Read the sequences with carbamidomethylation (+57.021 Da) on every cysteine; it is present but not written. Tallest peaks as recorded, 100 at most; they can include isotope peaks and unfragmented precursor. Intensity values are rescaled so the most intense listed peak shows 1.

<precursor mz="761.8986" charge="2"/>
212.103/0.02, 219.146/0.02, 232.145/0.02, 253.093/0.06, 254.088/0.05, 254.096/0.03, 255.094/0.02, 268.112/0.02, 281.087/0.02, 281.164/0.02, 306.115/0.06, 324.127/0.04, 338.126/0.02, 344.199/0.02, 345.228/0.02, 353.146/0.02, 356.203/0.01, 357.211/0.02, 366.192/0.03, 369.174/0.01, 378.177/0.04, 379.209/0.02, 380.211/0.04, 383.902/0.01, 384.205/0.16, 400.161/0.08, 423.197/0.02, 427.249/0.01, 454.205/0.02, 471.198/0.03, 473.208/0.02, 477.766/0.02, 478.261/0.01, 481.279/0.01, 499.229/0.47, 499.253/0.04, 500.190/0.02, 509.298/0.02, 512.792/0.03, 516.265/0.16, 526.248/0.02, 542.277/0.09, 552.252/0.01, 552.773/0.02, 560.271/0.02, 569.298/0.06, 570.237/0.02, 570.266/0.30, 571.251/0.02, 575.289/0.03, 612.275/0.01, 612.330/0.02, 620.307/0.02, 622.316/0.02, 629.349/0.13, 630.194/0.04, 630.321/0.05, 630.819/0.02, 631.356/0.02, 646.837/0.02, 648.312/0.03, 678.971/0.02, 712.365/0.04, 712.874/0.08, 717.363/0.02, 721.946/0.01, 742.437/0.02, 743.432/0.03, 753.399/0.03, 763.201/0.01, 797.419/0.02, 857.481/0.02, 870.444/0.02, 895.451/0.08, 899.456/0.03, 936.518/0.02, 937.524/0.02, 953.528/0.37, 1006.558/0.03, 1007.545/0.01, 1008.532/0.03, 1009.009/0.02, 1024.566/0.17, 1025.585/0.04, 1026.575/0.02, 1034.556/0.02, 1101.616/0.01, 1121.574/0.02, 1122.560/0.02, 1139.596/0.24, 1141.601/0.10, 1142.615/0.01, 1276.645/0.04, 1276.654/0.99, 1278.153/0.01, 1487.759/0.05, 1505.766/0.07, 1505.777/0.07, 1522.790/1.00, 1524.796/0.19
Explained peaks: [(212.103, "internal PN"), (219.146, "a2"), (253.093, "internal HD"), (324.127, "internal HDA"), (356.203, "a3"), (366.192, "b3-H2O"), (379.209, "y3"), (384.205, "b3"), (400.161, "internal FHD"), (471.198, "internal FHDA"), (499.229, "b4"), (512.792, "y9^2"), (516.265, "y4"), (552.252, "b5-H2O"), (570.266, "b5"), (612.330, "y5-NH3"), (629.349, "y5"), (630.321, "y11-NH3^2"), (630.819, "y11-NH3^2 iso1"), (712.365, "y12^2"), (742.437, "y6"), (936.518, "y8-NH3"), (937.524, "y8-NH3 iso1"), (953.528, "y8"), (1007.545, "b9"), (1024.566, "y9"), (1121.574, "y10-H2O"), (1122.560, "y10-NH3"), (1139.596, "y10"), (1276.654, "y11"), (1522.790, "p")]
Interpretation: VFHDAPNILHFGR, secure
Mods: none
Calculated monoisotopic mass: 1521.7841 Da
Matched intensity: 68%
Protein: Methionine aminopeptidase (map, A0A0H3C9X3)
Order taken from the database: P6-N7, F11-R13

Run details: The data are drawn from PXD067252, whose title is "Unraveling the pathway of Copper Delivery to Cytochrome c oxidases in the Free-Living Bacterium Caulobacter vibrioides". The biological source of the sample is Caulobacter vibrioides NA1000. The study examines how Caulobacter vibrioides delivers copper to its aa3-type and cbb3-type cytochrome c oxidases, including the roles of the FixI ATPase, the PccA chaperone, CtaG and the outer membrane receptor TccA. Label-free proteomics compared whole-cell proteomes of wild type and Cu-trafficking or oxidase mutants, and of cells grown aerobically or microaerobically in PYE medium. The sample: strain: NA1000; material: whole cells. Digestion was done with trypsin. MS/MS acquired on timsTOF Pro.